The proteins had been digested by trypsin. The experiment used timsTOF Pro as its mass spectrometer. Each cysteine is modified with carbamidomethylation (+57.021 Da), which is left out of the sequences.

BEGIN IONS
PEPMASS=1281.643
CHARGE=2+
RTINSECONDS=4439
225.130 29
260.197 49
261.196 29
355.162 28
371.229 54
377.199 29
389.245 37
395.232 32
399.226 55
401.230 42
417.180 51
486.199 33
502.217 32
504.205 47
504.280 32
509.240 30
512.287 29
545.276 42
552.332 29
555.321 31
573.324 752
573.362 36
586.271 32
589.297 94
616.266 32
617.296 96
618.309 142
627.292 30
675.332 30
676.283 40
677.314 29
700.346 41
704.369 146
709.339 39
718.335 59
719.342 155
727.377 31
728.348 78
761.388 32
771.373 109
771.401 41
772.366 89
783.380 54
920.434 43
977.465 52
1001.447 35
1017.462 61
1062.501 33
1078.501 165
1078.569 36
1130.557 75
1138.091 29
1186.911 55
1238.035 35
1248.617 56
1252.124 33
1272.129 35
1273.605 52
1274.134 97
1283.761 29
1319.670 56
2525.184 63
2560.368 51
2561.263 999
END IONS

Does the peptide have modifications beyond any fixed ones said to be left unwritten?
No, there is none to report.

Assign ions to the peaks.
260.197 y2 +LK; 389.245 y3 +E; 573.324 y5 +PS; 704.369 y6 +M; 920.434 y8 +SE; 977.465 y9 +G; 1078.501 y10 +T; 1248.617 y12 +GL; 1319.670 y13 +A; 1138.091 y22^2; 504.205 b5; 617.296 b6 +L; 718.335 b7 +T; 1017.462 b10 +ANN; 1130.557 b11 +L; 371.229 y3-H2O; 555.321 y5-H2O; 486.199 b5-H2O; 700.346 b7-H2O; 771.373 b8-H2O

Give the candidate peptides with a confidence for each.
GVMSELTANNLLAGLTGSEMPSELK, probability 0.98

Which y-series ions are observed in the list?
y2, y3, y5, y6, y8, y9, y10, y12, y13 and y22.